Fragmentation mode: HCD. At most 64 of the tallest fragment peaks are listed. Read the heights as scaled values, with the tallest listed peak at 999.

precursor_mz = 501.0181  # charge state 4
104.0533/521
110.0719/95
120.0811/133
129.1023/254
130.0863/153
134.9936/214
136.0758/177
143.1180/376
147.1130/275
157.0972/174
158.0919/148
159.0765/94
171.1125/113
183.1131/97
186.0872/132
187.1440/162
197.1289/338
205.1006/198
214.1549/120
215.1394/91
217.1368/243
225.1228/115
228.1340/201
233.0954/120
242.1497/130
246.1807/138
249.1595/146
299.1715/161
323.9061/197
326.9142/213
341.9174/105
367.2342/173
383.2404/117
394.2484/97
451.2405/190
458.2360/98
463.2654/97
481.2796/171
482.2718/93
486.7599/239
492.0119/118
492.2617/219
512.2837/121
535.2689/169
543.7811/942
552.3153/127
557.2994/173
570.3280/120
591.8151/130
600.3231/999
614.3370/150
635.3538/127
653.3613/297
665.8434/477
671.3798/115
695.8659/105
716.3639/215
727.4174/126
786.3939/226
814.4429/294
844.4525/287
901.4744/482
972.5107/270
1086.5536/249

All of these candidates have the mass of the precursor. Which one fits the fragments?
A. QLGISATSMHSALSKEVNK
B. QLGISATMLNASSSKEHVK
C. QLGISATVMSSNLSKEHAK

The peptide is QLGISATMLNASSSKEHVK (B). b and y ions that find a matching peak: 7 for A, 18 for B and 8 for C.

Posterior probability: 99%
Assignments: M immonium (104.0533) | H immonium (110.0719) | y1-H2O (129.1023) | y1-NH3 (130.0863) | internal-LG-CO (143.1180) | y1 (147.1130) | internal-NA-CO (158.0919) | internal-SA (159.0765) | internal-LG (171.1125) | internal-NA (186.0872) | internal-TM-CO (205.1006) | a2 (214.1549) | b2-NH3 (225.1228) | internal-LN (228.1340) | internal-TM (233.0954) | b2 (242.1497) | y2 (246.1807) | b3 (299.1715) | y3 (383.2404) | b4-H2O (394.2484) | y8++ (451.2405) | b5-H2O (481.2796) | y9++ (486.7599) | y4 (512.2837) | y10-NH3++ (535.2689) | y10++ (543.7811) | b6-H2O (552.3153) | b6 (570.3280) | y11-NH3++ (591.8151) | y11++ (600.3231) | b7-H2O (653.3613) | y12++ (665.8434) | y13++ (716.3639) | y6 (727.4174) | y15-H2O++ (786.3939) | y7 (814.4429) | y8 (901.4744) | y9 (972.5107) | y10 (1086.5536)